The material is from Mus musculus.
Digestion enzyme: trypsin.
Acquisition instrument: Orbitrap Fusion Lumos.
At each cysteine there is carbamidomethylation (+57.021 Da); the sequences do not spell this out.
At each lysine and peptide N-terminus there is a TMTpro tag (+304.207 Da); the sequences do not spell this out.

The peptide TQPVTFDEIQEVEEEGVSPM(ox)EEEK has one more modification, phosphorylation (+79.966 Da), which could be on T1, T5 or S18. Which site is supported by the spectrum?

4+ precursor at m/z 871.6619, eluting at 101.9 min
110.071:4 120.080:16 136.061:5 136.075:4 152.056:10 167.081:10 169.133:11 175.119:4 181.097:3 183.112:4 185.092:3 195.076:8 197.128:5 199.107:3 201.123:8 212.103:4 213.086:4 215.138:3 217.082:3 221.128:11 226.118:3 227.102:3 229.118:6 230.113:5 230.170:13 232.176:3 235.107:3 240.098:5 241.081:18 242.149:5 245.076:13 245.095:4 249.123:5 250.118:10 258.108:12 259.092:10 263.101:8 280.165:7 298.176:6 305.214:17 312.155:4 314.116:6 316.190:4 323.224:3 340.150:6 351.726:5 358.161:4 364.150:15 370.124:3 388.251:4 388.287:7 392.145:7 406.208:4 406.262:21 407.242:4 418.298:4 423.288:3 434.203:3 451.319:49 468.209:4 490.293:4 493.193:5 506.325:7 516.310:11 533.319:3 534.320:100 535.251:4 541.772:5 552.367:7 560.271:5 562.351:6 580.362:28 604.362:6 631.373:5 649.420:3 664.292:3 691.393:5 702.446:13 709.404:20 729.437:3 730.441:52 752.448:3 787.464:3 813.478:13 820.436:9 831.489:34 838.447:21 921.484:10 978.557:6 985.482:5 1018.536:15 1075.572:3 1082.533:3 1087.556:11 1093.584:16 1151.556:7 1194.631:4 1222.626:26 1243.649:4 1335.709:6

S18, not T5, is consistent with b5 at 831.489, b7 at 1093.584 and b8 at 1222.626. Placement on S18 fits b2 at 534.320, b4 at 730.441 and b5 at 831.489; placement on T1 does not. The modification lies on S18, hence TQPVTFDEIQEVEEEGVS(ph)PM(ox)EEEK.

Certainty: near certain
Annotation: b2 = 534.32 | b4 = 730.44 | y1 = 451.32 | b5 = 831.49 | y2 = 580.36 | b8 = 1222.63 | b1 = 406.26 | y4 = 838.45 | y3 = 709.40 | int EE-H2O = 241.08 | whole tag = 305.21 | immonium F = 120.08 | b7 = 1093.58 | int TFD = 364.15 | y6-CH4SO = 1018.54 | a4 = 702.45 | b5-H2O = 813.48 | int DE = 245.08 | int QE = 258.11 | int PV-CO = 169.13 | int TF-CO = 221.13 | b2-H2O = 516.31 | int EE = 259.09 | y5-CH4SO = 921.48 | y4-H2O = 820.44 | int FD = 263.10 | int VT = 201.12 | a2 = 506.33 | int PVT-H2O = 280.17 | y7-H3PO4 = 1151.56 | int FDE = 392.15 | int EV = 229.12 | int PVT = 298.18 | y2-H2O = 562.35 | int DEI-H2O = 340.15 | b9 = 1335.71 | b6 = 978.56 | b3 = 631.37 | int PVTFD = 560.27 | int TFDE = 493.19 | y6^2+ = 541.77 | int QE-CO = 230.11 | int TF = 249.12 | int IQ = 242.15 | int PV = 197.13 | y3-H2O = 691.39 | int QE-H2O = 240.10 | y5 = 985.48 | int PM(ox) = 245.10 | int DEI = 358.16 | int VT-H2O = 183.11 | a8 = 1194.63 | int FD-CO = 235.11 | int QP = 226.12 | int DE-CO = 217.08 | b7-H2O = 1075.57 | y6 = 1082.53